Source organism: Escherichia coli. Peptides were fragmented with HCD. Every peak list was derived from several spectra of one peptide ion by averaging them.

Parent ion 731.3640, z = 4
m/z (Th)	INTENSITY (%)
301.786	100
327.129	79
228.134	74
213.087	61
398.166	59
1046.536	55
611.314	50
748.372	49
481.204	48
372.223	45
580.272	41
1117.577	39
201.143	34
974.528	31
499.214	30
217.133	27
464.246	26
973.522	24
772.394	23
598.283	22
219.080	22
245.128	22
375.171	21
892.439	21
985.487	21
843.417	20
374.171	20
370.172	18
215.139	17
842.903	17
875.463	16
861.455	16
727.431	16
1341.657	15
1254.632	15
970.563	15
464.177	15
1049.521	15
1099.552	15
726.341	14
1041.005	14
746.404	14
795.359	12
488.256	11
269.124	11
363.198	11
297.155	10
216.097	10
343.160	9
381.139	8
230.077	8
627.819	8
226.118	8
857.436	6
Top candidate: NIPDNATVQSVVDDLSHAGQIHFTSTR
Confidence: 0.99
PTMs: none
Chemical formula: C124H196N38O44
Theoretical neutral mass: 2921.4268 Da
Intensity explained: 49%
Cleavages seen: 15 of 26
From protein: Antigen 43 (flu, P39180)
Protein positions: 564-590
Species: Escherichia coli
Fragment ions:
327.129	PDN internal
228.134	b2
398.166	PDNA internal
1046.536	y9
611.314	y5
748.372	y6
1117.577	y10
499.214	PDNAT internal
464.246	y4
598.283	PDNATV internal
892.439	y16++
985.487	y18++
843.417	y15++ M+1
842.903	y15++
861.455	y7
1341.657	y12
1254.632	y11
1049.521	y19++
1099.552	y10-H2O
726.341	b7
1041.005	y19-NH3++
363.198	y3
297.155	y5-H2O++
627.819	y11++